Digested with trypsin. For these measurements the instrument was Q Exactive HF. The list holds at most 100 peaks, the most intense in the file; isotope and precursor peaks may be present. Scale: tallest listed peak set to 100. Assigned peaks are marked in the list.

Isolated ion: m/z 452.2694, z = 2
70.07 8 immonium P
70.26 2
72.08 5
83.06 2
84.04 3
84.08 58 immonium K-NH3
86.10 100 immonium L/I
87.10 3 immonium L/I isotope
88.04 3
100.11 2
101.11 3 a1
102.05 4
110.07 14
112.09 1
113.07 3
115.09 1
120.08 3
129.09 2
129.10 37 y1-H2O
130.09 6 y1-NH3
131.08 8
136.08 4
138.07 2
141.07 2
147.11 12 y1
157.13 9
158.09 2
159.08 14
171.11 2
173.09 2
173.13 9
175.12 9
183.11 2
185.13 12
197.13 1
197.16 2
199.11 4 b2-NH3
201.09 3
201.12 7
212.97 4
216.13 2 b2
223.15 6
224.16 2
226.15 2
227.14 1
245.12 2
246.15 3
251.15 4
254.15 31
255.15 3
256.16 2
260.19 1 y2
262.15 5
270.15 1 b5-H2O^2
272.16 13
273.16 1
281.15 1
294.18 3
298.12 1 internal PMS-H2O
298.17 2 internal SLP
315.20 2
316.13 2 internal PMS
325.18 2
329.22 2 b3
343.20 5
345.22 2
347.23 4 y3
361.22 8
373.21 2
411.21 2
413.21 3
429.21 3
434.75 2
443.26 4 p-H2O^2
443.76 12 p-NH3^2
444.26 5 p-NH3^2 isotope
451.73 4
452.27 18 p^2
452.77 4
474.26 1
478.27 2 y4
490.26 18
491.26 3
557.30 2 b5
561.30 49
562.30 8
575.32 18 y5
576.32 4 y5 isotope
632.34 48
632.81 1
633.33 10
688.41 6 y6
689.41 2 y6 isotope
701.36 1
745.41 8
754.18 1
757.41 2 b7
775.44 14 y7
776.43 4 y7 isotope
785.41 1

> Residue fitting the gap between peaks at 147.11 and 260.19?
The residue mass of leucine or isoleucine (L/I) is 113.08, which matches the gap of 113.08.

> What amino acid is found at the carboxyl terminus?
Lysine, written K.

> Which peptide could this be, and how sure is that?
KSLPMSLK
Confidence: 0.99
Further peaks fit a co-eluting peptide: ASLAAEVSR/2 at m/z 452.25, with b2 (159.08); y1 (175.12); y2 (262.15); b3 (272.16); b4 (343.20); y3 (361.22); y4 (490.26); y5 (561.30); y6 (632.34); y7 (745.41)